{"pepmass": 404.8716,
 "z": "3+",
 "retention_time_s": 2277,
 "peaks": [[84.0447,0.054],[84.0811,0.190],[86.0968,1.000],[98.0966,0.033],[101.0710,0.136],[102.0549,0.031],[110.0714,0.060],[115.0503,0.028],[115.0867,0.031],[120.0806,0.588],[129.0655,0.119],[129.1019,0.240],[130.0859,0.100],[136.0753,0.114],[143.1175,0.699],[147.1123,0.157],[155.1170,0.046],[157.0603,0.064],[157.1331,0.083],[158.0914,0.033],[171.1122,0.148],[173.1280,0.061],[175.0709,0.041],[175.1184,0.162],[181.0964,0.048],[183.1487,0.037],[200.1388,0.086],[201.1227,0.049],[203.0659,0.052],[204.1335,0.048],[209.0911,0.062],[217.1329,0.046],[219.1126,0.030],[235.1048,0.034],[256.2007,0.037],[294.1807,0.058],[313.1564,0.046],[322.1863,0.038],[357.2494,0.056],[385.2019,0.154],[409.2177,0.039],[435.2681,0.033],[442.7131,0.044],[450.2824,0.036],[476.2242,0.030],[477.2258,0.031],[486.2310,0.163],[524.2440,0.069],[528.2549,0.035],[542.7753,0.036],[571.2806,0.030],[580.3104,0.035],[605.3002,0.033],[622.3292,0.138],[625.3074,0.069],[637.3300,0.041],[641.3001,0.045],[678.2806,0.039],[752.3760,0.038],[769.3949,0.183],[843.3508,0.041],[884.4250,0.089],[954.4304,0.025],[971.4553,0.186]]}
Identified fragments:
m/z 147.1123: y1+ +K
m/z 294.1807: y2+ +F
m/z 450.2824: y3+ +R
m/z 622.3292: y4+ +D(cam)
m/z 769.3949: y5+ +F
m/z 385.2019: y5++
m/z 884.4250: y6+ +D
m/z 442.7131: y6++
m/z 971.4553: y7+ +S
m/z 486.2310: y7++
m/z 542.7753: y8++ +L
m/z 571.2806: y9++ +G
m/z 129.0655: b2+ +AG
m/z 129.1019: y1-H2O+
m/z 130.0859: y1-NH3+
m/z 217.1329: y3-NH3++
m/z 605.3002: y4-NH3+
m/z 752.3760: y5-NH3+
m/z 954.4304: y7-NH3+
m/z 477.2258: y7-H2O++
m/z 101.0710: a2+
m/z 143.1175: internal GL-CO
m/z 171.1122: internal GL
m/z 173.1280: internal LS-CO
m/z 175.0709: internal SD-CO
m/z 201.1227: internal LS
m/z 203.0659: internal SD
m/z 476.2242: internal FD(cam)R
m/z 84.0811: immonium K-NH3
m/z 86.0968: immonium L/I
m/z 120.0806: immonium F
Interpretation: AGLSDFD(cam)RFK, probability 90%
Intensity explained: 74%
Bond coverage: 9 of 9
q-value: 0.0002
Source protein: Large ribosomal subunit protein eL14 domain-containing protein (PTTT1_LOCUS45614, A0A8J9SEM6)
Residues: 104-113
Protein's organism: Phaeodactylum tricornutum

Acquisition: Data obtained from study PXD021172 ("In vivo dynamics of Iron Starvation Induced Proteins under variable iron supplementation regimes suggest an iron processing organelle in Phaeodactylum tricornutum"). The sample was prepared from Phaeodactylum tricornutum. Conditions of this sample: material: cells. The sample was digested using trypsin. The instrument in this experiment was Q Exactive Plus.